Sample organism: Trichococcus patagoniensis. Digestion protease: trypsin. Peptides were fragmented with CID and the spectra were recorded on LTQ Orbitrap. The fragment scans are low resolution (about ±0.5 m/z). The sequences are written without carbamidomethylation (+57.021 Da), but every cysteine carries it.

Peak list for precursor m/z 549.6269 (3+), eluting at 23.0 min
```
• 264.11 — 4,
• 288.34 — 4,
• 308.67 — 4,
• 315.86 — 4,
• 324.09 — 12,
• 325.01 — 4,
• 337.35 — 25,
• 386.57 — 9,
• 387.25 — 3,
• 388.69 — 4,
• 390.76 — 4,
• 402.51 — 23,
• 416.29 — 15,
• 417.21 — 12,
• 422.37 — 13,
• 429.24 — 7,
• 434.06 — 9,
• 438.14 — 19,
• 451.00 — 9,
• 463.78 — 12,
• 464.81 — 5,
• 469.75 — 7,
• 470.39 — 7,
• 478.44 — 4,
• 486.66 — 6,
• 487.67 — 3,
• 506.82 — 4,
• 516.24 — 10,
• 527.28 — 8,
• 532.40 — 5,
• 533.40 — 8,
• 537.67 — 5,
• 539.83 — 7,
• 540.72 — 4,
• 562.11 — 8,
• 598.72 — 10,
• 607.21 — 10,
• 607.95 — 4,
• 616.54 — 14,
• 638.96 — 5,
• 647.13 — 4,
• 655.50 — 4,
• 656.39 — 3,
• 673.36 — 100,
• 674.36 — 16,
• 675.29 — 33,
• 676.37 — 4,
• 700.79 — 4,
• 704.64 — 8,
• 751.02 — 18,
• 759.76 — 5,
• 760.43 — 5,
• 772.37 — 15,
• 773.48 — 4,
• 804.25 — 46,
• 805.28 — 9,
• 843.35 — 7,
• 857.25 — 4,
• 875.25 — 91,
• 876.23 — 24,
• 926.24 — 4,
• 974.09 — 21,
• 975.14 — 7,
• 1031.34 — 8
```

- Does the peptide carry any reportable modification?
  Yes. Mods: cyclisation to pyroglutamate on the N-terminus.

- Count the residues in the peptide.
  Residue count: 15.

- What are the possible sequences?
  [Gln->pyro-Glu]-QQGHQIEAVGAELRK
Conf.: confident, 99%

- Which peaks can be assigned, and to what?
  673.36  y6
875.25  b8
804.25  b7
675.29  b6
337.35  y6(2+)
876.23  b8 iso1
402.51  b7(2+)
438.14  b8(2+)
751.02  b14(2+)
674.36  y6 iso1
416.29  y3
772.37  y7
616.54  b12(2+) or y5
422.37  y8(2+)
607.21  y11(2+) or b12-H2O(2+)
516.24  b10(2+)
805.28  b7 iso1
386.57  y7(2+)
451.00  y12(3+)
434.06  b4
527.28  y4-H2O
704.64  y13(2+)
562.11  b5
1031.34  b10
843.35  y8
486.66  y9(2+)
857.25  b8-H2O
773.48  y7 iso1
676.37  b6 iso1

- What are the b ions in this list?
  b4, b5, b6, b7, b8, b10 and b14.

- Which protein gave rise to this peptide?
  Ketol-acid reductoisomerase (NADP(+)) (ilvC, A0A2T5IKW6), residues 308 to 322.